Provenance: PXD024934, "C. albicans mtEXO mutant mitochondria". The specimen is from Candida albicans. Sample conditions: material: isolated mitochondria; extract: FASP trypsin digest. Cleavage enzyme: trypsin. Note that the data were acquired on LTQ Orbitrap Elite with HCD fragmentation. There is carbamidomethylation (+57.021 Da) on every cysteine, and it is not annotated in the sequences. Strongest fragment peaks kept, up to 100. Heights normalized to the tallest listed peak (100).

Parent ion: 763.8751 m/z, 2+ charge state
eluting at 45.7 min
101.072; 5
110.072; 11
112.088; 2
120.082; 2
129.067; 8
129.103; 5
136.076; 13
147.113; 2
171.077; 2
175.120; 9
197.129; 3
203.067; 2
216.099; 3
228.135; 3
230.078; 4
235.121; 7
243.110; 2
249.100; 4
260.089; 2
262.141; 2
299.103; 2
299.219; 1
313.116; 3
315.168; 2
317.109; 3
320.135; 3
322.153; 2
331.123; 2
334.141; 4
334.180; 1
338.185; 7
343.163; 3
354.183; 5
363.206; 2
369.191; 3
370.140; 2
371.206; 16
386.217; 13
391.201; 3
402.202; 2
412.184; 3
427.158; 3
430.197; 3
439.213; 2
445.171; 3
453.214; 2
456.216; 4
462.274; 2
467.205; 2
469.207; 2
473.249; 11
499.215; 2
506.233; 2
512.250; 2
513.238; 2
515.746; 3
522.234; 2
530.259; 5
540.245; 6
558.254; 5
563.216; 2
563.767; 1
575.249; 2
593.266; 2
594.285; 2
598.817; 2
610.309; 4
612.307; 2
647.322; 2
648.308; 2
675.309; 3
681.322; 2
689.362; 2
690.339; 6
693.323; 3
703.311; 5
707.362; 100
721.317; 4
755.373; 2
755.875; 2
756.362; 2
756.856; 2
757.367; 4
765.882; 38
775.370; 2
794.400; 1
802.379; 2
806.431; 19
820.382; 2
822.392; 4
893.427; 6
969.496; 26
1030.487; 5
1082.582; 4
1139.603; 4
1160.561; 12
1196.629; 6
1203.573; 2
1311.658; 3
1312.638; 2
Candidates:
#1 GASDGGLYVPHSPNR - near certain
Modifications: none; Chemical formula: C65H99N21O22; Calculated mass: 1525.7274 Da; Matched intensity: 63%; Bond coverage: 12 of 14; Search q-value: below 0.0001; From protein: Large ribosomal subunit protein uL18 (RPL5, Q5AGZ7); Precursor neutral mass: 1525.736 Da
What each peak is:
y6 707.362
y8 969.496
y7 806.431
Imm-Y 136.076
y3 386.217
y4 473.249
Imm-H 110.072
y1 175.120
b2 129.067
int. PH 235.121
b7-18 540.245
y11 1196.629
y6-17 690.339
a7 530.259
a2 101.072
b7 558.254
b8-18 703.311
y9 1082.582
y10 1139.603
y5 610.309
int. DGG 230.078
b8 721.317
int. GGL 228.135
y3-17 369.191
b3 216.099
int. GGLY 391.201
b6-18 427.158
a8 693.323
b6 445.171
int. DGGL 343.163
y12 1311.658
int. SDGG 317.109
b4-18 313.116
int. VP 197.129
b9-18 802.379
b4 331.123
int. PHS 322.153
b9 820.382
b5-18 370.140
y11^2+ 598.817
Imm-R-17 112.088
int. SD 203.067
int. SDG 260.089
y12-18^2+ 647.322
int. GLY 334.180